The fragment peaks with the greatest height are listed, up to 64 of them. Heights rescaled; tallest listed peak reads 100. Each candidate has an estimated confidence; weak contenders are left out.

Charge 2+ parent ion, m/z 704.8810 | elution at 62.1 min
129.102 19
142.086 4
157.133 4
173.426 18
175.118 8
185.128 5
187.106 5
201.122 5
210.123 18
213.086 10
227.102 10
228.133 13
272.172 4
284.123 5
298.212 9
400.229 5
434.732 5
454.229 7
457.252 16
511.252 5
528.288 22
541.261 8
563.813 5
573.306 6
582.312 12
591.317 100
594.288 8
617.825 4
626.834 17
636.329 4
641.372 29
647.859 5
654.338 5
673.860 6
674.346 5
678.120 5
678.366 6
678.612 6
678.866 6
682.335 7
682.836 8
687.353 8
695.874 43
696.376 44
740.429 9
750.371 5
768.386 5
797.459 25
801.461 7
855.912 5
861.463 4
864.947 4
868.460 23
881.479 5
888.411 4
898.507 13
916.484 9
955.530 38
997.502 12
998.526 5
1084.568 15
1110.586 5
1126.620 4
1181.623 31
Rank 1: [+27.9949]-KAPEGTGVIAGGPAR
Match probability: 0.35
Close rivals: K[+27.9949]APEGTGVIAGGPAR (prob. 0.30)
The doubt is over which residue is modified.
Assignments, assuming the first:
* 175.118 = y1
* 400.229 = y4
* 457.252 = y5
* 528.288 = y6
* 641.372 = y7
* 797.459 = y9
* 898.507 = y10
* 955.530 = y11
* 1084.568 = y12
* 1181.623 = y13
* 591.317 = y13^2+
* 626.834 = y14^2+
* 228.133 = b2
* 454.229 = b4
* 511.252 = b5
* 768.386 = b8
* 881.479 = b9
* 582.312 = b13^2+
* 617.825 = b14^2+
* 210.123 = b2-H2O
* 594.288 = b6-H2O
* 750.371 = b8-H2O
* 573.306 = b13-H2O^2+
* 129.102 = a1
* 695.874 = p-H2O^2+
* 696.376 = p-NH3^2+
* 157.133 = int(IA-CO)
* 185.128 = int(IA)
* 227.102 = int(PE)
* 284.123 = int(PEG)
* 541.261 = int(PEGTGV)

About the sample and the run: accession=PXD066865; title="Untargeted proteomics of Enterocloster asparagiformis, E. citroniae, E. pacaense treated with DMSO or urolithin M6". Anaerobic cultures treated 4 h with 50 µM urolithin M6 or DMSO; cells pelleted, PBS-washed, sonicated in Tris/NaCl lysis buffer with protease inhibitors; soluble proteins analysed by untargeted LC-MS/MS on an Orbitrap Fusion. Recorded for this sample: material: cell lysate; treatment: vehicle (DMSO); time: 4 h. The digestion used trypsin. Instrument used: Orbitrap Fusion.